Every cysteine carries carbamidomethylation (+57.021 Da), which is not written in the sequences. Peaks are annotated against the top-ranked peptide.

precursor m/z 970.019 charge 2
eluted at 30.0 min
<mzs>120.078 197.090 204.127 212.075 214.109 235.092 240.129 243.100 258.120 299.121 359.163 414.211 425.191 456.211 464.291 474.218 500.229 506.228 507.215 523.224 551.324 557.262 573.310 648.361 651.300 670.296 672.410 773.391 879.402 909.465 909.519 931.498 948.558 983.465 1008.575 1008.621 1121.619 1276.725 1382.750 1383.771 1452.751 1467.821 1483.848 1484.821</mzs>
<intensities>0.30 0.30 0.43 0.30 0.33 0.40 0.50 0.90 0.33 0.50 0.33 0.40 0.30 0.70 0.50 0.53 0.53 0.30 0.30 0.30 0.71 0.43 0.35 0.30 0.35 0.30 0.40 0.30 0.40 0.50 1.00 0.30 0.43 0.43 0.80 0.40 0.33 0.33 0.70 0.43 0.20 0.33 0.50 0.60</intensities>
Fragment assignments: 464.291 -> y4; 551.324 -> y5 +S; 909.519 -> y9; 1008.575 -> y10 +V; 1382.750 -> y13 +FNL; 456.211 -> b4; 557.262 -> b5 +T; 197.090 -> b2-NH3; 120.078 -> Imm-F
Top candidate: VNNQTFNLVSGTLSFLGK [90%]
Chemical formula: C87H139N23O27 | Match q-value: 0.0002 | Order taken from the database: V1-Q4, F6-L8, S10-L13, F15-K18

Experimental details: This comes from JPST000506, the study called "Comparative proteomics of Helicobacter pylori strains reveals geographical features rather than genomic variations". enzyme=trypsin.